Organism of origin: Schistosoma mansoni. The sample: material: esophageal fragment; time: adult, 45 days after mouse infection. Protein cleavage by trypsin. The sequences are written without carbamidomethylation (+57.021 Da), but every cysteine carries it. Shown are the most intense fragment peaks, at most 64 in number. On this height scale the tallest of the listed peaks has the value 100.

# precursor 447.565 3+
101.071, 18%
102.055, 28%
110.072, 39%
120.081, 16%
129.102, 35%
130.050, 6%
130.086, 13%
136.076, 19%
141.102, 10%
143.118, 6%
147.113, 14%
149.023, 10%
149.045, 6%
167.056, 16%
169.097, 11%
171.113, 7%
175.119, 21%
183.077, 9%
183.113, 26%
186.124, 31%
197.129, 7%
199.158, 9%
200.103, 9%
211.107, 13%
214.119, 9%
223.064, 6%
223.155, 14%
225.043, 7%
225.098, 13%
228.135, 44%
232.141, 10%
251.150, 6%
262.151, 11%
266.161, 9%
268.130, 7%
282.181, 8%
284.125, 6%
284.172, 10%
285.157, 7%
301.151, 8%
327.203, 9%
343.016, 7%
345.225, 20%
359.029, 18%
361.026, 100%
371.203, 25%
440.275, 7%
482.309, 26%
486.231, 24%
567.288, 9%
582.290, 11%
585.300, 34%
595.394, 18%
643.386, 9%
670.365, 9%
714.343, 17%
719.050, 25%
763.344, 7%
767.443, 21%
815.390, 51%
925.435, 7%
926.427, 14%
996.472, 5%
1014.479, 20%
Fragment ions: 147.113 = y1, 284.172 = y2, 371.203 = y3, 486.231 = y4, 585.300 = y5, 714.343 = y6, 815.390 = y7, 1014.479 = y9, 228.135 = b2, 327.203 = b3, 129.102 = y1-H2O, 130.086 = y1-NH3, 266.161 = y2-H2O, 567.288 = y5-H2O, 925.435 = y8-H2O, 926.427 = y8-NH3, 996.472 = y9-H2O, 211.107 = b2-NH3, 285.157 = internal NVA, 301.151 = internal AQT, 101.071 = Q immonium, 102.055 = E immonium, 110.072 = H immonium
Possible identities:
1. LNVAQTEVDSHK 99%
Theoretical neutral mass: 1339.6732 Da
Matched intensity: 43%
Precursor neutral mass: 1339.673 Da